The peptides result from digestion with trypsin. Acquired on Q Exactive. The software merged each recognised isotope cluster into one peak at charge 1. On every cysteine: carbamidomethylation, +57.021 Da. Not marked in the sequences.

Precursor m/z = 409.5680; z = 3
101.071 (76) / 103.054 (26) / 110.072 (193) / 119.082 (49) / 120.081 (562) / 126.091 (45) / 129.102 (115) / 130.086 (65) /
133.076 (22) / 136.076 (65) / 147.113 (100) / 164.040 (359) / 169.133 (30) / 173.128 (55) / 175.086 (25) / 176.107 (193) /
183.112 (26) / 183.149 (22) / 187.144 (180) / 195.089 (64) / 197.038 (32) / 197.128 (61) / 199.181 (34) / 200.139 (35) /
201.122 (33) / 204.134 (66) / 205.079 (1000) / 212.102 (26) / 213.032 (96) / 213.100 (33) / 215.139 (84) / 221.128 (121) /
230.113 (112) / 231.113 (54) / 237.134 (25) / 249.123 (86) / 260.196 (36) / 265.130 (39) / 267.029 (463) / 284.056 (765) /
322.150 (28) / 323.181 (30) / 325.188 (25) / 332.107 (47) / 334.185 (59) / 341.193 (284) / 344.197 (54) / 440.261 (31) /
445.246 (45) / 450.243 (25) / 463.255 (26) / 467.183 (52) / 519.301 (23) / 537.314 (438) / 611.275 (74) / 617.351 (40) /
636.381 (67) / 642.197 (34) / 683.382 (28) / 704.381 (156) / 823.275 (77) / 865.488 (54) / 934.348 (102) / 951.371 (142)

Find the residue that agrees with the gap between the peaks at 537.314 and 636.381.
The difference is 99.067, which corresponds to valine (V), residue mass 99.068.

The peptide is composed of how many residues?
Number of residues: 11.

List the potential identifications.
{"FTITQVPVHGK": "firm"}

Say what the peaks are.
147.113 (y1); 204.134 (y2); 341.193 (y3); 440.261 (y4); 537.314 (y5); 636.381 (y6); 865.488 (y8); 249.123 (b2); 463.255 (b4); 129.102 (y1-H2O); 130.086 (y1-NH3); 323.181 (y3-H2O); 231.113 (b2-H2O); 344.197 (b3-H2O); 445.246 (b4-H2O); 221.128 (a2); 325.188 (QVP internal); 334.185 (PVH internal); 101.071 (Imm-Q); 110.072 (Imm-H); 120.081 (Imm-F)